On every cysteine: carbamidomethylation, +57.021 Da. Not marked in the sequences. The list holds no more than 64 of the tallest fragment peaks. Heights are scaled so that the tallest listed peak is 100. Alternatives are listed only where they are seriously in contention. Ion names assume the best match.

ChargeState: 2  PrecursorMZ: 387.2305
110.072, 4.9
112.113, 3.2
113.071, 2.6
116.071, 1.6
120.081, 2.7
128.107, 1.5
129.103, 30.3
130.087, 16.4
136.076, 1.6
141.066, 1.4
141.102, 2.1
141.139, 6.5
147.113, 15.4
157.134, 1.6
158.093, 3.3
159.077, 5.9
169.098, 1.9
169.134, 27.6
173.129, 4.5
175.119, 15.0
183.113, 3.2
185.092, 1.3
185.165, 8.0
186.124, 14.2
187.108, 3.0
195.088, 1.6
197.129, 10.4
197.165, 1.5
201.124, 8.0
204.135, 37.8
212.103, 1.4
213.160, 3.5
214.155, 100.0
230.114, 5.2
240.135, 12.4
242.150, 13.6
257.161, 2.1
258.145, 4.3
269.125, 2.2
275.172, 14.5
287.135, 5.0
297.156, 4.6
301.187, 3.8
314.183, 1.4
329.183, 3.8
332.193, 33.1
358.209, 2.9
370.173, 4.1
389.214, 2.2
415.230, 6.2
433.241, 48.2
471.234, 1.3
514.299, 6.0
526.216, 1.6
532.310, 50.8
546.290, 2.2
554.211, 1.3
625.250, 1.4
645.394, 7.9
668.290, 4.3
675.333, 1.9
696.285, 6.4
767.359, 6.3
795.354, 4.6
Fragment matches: 214.16 a2 | 532.31 y5 | 129.10 y1-H2O | 130.09 y1-NH3 | 147.11 y1 | 242.15 b2 | 201.12 y2-NH3 | 645.39 y6 | 514.30 y5-H2O | 258.15 y5-NH3++
Candidate: QLKADAK, probability 40%; else VTQIGQK, probability 10%; else something unlisted, probability 50%

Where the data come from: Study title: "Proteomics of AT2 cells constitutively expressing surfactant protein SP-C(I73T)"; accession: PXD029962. Source species: Mus musculus. Conditions of this sample: strain: C57BL/6J; material: isolated lung alveolar type 2 cells; genotype: wild type (WT/CreERT). Digestion: trypsin. The spectra come from Q Exactive HF, and fragmentation was by HCD.